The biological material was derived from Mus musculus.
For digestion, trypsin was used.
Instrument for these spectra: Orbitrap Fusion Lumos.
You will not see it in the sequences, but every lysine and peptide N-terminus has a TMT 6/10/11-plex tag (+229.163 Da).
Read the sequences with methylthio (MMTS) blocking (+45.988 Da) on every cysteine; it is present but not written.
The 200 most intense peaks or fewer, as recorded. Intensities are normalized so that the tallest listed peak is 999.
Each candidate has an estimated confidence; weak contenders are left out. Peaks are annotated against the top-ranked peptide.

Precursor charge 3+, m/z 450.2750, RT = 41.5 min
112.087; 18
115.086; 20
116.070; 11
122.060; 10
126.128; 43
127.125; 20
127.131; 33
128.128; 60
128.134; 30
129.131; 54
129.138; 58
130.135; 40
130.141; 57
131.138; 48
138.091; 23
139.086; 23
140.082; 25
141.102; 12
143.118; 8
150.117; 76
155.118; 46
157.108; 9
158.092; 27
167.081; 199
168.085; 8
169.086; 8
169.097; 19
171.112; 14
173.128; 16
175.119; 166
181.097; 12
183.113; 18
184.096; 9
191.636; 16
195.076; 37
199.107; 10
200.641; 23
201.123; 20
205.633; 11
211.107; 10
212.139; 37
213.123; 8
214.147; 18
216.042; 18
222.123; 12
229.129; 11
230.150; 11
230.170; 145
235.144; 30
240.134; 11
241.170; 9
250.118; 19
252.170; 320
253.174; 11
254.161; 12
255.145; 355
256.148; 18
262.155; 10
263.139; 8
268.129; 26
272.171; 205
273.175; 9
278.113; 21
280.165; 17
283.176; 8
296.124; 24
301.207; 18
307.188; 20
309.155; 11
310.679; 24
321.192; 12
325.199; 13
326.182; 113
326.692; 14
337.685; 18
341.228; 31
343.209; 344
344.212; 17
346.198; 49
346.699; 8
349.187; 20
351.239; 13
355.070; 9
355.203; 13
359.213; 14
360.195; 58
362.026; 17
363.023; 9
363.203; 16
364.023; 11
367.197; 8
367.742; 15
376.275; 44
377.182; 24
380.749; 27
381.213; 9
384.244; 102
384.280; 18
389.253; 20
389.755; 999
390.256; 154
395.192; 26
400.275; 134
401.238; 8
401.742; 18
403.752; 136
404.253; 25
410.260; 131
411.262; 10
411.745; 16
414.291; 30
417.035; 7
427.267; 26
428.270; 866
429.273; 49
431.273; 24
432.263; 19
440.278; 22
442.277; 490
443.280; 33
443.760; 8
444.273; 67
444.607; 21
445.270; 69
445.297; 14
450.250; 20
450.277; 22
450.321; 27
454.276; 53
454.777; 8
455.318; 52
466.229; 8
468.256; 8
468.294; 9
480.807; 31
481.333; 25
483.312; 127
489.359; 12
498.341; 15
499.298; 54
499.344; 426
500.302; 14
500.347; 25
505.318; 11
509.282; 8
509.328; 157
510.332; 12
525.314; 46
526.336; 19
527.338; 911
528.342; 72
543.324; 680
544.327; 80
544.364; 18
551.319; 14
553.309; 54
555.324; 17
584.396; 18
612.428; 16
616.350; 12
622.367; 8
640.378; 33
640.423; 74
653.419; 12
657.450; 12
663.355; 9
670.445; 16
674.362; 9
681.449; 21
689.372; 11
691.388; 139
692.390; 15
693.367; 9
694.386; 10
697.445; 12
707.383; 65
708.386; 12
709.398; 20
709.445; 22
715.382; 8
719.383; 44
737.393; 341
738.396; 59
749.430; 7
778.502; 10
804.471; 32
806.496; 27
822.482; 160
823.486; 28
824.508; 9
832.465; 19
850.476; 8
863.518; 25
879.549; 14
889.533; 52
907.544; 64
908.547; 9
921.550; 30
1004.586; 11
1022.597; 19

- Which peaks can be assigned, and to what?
  * 175.12 = y1
* 272.17 = y2
* 343.21 = y3
* 442.28 = y4
* 543.32 = y5
* 640.38 = y6
* 709.40 = y7
* 355.20 = y7(2+)
* 822.48 = y8
* 411.75 = y8(2+)
* 921.55 = y9
* 1022.60 = y10
* 428.27 = b2
* 527.34 = b3
* 640.42 = b4
* 709.45 = b5
* 806.50 = b6
* 907.54 = b7
* 157.11 = y1-H2O
* 158.09 = y1-NH3
* 254.16 = y2-H2O
* 255.15 = y2-NH3
* 325.20 = y3-H2O
* 326.18 = y3-NH3
* 525.31 = y5-H2O
* 622.37 = y6-H2O
* 691.39 = y7-H2O
* 346.20 = y7-H2O(2+)
* 804.47 = y8-H2O
* 1004.59 = y10-H2O
* 410.26 = b2-H2O
* 509.33 = b3-H2O
* 889.53 = b7-H2O
* 400.28 = a2
* 499.34 = a3
* 612.43 = a4
* 681.45 = a5
* 778.50 = a6
* 879.55 = a7
* 444.27 = parent-H2O(3+)
* 450.28 = parent(3+)
* 139.09 = internal S(-18.01)P-CO
* 141.10 = internal AP-CO
* 143.12 = internal VA-CO
* 155.12 = internal IS(-18.01)-CO
* 167.08 = internal S(-18.01)P
* 169.10 = internal AP
* 171.11 = internal VA
* 173.13 = internal TV-CO
* 181.10 = internal PT-H2O
* 183.11 = internal IS(-18.01)
* 199.11 = internal PT
* 201.12 = internal TV
* 250.12 = internal S(-18.01)PT-H2O
* 262.16 = internal IS(-18.01)P-H2O
* 268.13 = internal S(-18.01)PT
* 280.17 = internal IS(-18.01)P
* 367.20 = internal S(-18.01)PTV
* 381.21 = internal IS(-18.01)PT
* 112.09 = imm(R-NH3)
* 230.17 = intact tag
* 126.13 = tag reporter
* 127.13 = tag reporter
* 127.13 = tag reporter
* 128.13 = tag reporter
* 128.13 = tag reporter
* 129.13 = tag reporter
* 129.14 = tag reporter
* 130.14 = tag reporter
* 130.14 = tag reporter
* 131.14 = tag reporter
* 168.09 = internal S(-18.01)P iso1
* 256.15 = y2-NH3 iso1
* 273.18 = y2 iso1
* 344.21 = y3 iso1
* 346.70 = y7-H2O(2+) iso1
* 411.26 = b2-H2O iso1
* 429.27 = b2 iso1
* 443.28 = y4 iso1
* 444.61 = parent-H2O(3+) iso1
* 500.35 = a3 iso1
* 510.33 = b3-H2O iso1
* 528.34 = b3 iso1
* 544.33 = y5 iso1
* 692.39 = y7-H2O iso1
* 823.49 = y8 iso1
* 908.55 = b7 iso1

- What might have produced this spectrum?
  * PTVIS(-18.01)PTVAPR [90%]